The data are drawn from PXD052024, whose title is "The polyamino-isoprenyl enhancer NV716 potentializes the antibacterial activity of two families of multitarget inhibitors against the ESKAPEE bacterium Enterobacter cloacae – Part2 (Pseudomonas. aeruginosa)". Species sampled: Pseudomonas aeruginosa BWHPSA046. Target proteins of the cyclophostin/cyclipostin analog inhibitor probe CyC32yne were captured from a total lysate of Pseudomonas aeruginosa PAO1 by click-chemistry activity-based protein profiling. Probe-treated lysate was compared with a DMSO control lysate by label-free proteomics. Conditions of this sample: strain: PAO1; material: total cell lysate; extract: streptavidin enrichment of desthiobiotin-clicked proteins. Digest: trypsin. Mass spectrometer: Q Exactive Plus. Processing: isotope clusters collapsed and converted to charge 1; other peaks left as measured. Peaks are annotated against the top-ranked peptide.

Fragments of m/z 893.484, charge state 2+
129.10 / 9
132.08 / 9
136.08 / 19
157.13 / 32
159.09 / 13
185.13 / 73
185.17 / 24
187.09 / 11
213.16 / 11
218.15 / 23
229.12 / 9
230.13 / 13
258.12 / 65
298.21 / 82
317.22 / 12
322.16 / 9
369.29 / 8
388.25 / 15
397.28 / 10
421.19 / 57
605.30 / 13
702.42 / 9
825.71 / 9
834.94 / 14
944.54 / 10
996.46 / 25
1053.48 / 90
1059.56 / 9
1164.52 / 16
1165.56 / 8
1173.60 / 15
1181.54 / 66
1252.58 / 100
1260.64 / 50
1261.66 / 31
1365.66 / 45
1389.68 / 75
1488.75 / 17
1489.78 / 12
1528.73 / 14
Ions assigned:
129.10 y1-18
157.13 a2
185.13 b2
218.15 y2
298.21 b3
317.22 y3
388.25 y4
397.28 b4
702.42 y7
944.54 y9
1059.56 y10
1173.60 y11
1260.64 y12
1389.68 y13
1488.75 y14
Best hit: AILVESNDELNSLAVAK - confident, 99%
Mods: none
Calculated mass: 1784.9520 Da
Bond coverage: 11 of 16
Precursor neutral mass: 1784.953 Da